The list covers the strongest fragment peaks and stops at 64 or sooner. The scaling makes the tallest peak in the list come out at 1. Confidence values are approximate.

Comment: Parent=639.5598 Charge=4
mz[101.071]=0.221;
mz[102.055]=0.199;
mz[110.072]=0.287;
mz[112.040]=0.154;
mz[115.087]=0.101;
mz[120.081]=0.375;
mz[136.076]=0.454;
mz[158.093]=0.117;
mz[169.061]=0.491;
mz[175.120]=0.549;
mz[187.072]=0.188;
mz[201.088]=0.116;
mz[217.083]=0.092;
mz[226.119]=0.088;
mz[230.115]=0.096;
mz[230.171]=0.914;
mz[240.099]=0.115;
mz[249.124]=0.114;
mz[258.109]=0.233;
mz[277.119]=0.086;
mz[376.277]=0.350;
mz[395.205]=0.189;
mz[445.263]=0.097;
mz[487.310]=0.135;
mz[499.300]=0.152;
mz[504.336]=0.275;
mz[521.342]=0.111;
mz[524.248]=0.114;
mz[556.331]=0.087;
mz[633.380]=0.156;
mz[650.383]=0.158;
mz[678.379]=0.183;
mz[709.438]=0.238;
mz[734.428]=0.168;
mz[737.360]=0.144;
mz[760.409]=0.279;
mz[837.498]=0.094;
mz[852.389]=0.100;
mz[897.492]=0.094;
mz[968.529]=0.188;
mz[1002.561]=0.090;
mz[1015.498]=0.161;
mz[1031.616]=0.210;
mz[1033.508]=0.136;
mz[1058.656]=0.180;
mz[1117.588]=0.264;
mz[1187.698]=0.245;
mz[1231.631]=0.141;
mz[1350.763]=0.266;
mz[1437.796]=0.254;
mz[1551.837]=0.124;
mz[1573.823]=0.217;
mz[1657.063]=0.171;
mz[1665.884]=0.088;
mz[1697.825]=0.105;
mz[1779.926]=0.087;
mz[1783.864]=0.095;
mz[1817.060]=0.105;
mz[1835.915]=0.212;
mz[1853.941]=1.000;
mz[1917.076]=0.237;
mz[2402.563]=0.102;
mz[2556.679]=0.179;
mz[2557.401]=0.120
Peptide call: [Acetyl]-SGASSSEQNNNSYETK[TMT6plex]TPNLR [99%]
Mods: acetylation on the N-terminus and a TMT 6/10/11-plex tag on K16
Chemical formula: C101[13C]4H168N31[15N]O42
Mass error: +0.1 ppm
Explained intensity: 38%
From protein: 6-phosphofructo-2-kinase/fructose-2,6-bisphosphatase 2 (PFKFB2, O60825)
Residues: 2-22
Organism: Homo sapiens
Residues whose order the peaks leave open: S1-G2, S4-Q8, T15-T17, P18-L20
Explained peaks:
Imm-Q 101.071
a1 102.055
Imm-Y 136.076
y1-NH3 158.093
b2-H2O 169.061
y1 175.120
b2 187.072
a3 230.115
whole tag 230.171
b3-H2O 240.099
b3 258.109
y4 499.300
y7 1058.656
y8 1187.698
y9 1350.763
y10 1437.796
y11 1551.837
y12 1665.884
y13 1779.926

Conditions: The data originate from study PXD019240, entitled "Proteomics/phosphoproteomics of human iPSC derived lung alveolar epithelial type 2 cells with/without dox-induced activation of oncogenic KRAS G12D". The biological source of the sample is Homo sapiens. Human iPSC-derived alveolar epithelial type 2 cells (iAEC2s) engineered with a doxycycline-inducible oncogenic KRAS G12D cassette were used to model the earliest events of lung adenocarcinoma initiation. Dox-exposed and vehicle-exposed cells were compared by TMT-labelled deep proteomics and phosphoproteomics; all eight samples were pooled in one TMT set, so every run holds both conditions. Experimental condition: strain: iPSC line with NKX2-1 GFP and SFTPC tdTomato reporters; material: iPSC-derived alveolar epithelial type 2 cells; genotype: doxycycline-inducible KRAS G12D in AAVS1; extract: whole proteome; tmt mix: doxycycline vs vehicle. Proteins were subjected to digestion with trypsin. Data acquired on Q Exactive HF-X. Peaks come from MaxQuant's processed lists, in which most multiply charged fragments are given as 1+.